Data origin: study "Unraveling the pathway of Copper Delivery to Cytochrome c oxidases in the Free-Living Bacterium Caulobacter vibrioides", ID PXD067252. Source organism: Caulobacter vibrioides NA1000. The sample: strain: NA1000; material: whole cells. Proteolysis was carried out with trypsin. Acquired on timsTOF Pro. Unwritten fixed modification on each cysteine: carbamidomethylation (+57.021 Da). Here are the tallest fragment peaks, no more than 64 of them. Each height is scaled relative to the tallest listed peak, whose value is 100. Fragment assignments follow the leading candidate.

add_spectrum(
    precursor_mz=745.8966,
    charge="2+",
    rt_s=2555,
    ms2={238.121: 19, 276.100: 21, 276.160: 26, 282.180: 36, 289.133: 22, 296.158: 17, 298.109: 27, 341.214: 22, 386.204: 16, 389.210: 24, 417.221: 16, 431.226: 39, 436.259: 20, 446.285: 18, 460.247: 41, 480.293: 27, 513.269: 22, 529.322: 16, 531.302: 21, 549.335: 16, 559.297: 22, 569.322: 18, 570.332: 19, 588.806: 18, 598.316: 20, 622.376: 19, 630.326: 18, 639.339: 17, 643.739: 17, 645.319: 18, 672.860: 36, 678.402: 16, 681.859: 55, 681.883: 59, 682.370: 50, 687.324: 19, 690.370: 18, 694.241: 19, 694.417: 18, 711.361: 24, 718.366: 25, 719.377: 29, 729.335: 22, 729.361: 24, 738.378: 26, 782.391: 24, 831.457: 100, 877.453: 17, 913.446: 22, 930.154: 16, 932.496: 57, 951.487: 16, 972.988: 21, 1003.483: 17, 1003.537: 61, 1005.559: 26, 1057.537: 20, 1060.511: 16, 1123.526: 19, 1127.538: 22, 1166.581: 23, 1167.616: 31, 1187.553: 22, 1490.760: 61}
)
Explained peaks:
- 276.160: y2
- 718.366: y6
- 831.457: y7
- 932.496: y8
- 1003.537: y9
- 1166.581: y10
- 681.859: y12++
- 559.297: b6
- 672.860: y12-H2O++
- 431.226: internal APVY
Best candidate: GAPVYATLEEALTR
Confidence in the match: 90%
PTMs: none
Molecular formula: C66H107N17O22
Calculated monoisotopic mass: 1489.7777 Da
Precursor error: +0.7 ppm
Source protein: Hydrolase (CCNA_03417, A0A0H3CEV7)
Neutral mass: 1489.779 Da
Residues the ladder does not order: G1-A2, P3-V4, E9-L12, T13-R14